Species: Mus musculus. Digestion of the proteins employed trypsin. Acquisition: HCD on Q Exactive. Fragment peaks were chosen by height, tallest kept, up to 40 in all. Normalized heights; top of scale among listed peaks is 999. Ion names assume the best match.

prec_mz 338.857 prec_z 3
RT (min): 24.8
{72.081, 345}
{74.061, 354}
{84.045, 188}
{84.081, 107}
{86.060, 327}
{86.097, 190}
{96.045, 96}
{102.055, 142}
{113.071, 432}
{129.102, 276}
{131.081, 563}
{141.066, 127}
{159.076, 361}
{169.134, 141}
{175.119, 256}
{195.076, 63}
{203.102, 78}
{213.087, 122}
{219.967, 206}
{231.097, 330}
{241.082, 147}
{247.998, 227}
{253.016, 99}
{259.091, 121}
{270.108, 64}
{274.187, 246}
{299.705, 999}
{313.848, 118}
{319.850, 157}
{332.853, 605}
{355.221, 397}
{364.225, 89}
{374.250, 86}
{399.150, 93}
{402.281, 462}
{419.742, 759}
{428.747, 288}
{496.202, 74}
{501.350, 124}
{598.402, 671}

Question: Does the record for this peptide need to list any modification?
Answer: Negative.

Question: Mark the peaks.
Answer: 175.119 y1 +R | 274.187 y2 +V | 402.281 y3 +K | 501.350 y4 +V | 598.402 y5 +P | 299.705 y5^2 | 364.225 y6^2 +E | 428.747 y7^2 +E | 319.850 y8^3 +T | 159.076 b2 +GT | 355.221 y6-H2O^2 | 419.742 y7-H2O^2 | 141.066 b2-H2O | 270.108 b3-H2O | 399.150 b4-H2O | 496.202 b5-H2O | 131.081 a2 | 332.853 precursor-H2O^3 | 203.102 internal-TE-CO | 213.087 internal-TE-H2O | 231.097 internal-TE | 241.082 internal-EE-H2O | 259.091 internal-EE | 72.081 immonium V | 74.061 immonium T | 84.045 immonium E-H2O | 84.081 immonium K-NH3 | 102.055 immonium E

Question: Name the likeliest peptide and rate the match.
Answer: GTEEPVKVR (confidence 0.99)